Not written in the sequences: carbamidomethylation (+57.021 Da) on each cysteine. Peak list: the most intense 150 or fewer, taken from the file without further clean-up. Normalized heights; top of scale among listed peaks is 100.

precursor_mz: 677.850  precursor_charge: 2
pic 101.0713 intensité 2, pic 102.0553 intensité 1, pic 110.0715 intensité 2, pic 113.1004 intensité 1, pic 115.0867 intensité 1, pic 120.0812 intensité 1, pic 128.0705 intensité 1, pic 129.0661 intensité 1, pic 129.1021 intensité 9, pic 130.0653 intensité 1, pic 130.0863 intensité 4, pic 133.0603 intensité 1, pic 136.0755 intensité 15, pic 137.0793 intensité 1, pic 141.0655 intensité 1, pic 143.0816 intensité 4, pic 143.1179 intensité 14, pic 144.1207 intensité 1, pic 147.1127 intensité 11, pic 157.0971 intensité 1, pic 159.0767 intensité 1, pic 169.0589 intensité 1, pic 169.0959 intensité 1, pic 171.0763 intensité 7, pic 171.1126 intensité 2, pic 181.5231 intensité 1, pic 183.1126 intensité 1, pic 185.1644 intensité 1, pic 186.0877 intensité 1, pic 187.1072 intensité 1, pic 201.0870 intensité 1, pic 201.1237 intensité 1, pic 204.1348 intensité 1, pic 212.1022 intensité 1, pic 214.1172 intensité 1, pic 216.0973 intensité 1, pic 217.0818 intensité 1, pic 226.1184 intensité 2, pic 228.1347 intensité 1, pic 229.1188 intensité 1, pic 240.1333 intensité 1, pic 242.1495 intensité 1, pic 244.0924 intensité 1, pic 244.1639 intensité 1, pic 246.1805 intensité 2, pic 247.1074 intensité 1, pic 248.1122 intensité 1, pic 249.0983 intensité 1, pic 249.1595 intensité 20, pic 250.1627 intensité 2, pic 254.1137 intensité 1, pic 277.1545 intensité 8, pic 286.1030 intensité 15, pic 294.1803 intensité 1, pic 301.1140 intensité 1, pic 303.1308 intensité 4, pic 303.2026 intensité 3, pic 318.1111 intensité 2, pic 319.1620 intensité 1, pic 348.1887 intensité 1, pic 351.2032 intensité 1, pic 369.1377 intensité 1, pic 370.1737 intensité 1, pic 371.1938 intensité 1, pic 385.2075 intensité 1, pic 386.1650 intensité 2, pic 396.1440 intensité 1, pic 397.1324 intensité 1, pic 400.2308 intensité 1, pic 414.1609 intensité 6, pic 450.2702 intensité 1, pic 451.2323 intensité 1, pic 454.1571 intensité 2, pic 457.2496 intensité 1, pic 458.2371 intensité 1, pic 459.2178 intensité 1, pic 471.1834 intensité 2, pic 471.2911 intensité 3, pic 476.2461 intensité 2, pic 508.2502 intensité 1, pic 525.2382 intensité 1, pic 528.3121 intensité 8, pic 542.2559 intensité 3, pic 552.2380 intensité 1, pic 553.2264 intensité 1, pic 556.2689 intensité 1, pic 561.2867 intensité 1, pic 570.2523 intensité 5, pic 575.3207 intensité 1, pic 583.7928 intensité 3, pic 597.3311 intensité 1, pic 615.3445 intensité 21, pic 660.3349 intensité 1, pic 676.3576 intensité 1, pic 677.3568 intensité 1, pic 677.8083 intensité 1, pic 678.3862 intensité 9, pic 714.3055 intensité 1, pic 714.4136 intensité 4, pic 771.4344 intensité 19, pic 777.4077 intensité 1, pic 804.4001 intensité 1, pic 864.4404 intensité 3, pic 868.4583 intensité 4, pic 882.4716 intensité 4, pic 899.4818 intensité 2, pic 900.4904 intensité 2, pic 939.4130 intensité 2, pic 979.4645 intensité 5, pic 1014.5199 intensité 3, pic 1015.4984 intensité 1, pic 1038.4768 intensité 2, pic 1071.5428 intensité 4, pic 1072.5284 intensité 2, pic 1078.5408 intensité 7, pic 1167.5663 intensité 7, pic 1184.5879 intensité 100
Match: YIVDSTTVQSNK - 0.90
PTMs: none | Chemical formula: C58H95N15O22 | Calculated monoisotopic mass: 1353.6776 Da | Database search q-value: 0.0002 | From protein: Synaptopodin-2 (synpo2a, A0A8M3B1N0) | Taxon: Danio rerio | Neutral mass: 1353.685 Da | Residues the ladder does not order: Y1-I2, S10-N11
Annotation: 147.1127 = y1; 348.1887 = y3; 476.2461 = y4; 575.3207 = y5; 777.4077 = y7; 864.4404 = y8; 979.4645 = y9; 1078.5408 = y10; 277.1545 = b2; 129.1021 = y1-H2O; 130.0863 = y1-NH3; 458.2371 = y4-H2O; 459.2178 = y4-NH3; 249.1595 = a2; 101.0713 = Imm-Q; 136.0755 = Imm-Y; 137.0793 = Imm-Y isotope; 250.1627 = a2 isotope

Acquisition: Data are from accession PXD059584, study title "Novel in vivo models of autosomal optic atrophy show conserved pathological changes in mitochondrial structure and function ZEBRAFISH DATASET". The sample was taken from Danio rerio. Conditions of this sample: material: larval heads. The protease used was trypsin. Instrument | Q Exactive. Fragment m/z values are singly charged equivalents where a charge could be assigned, and as recorded otherwise.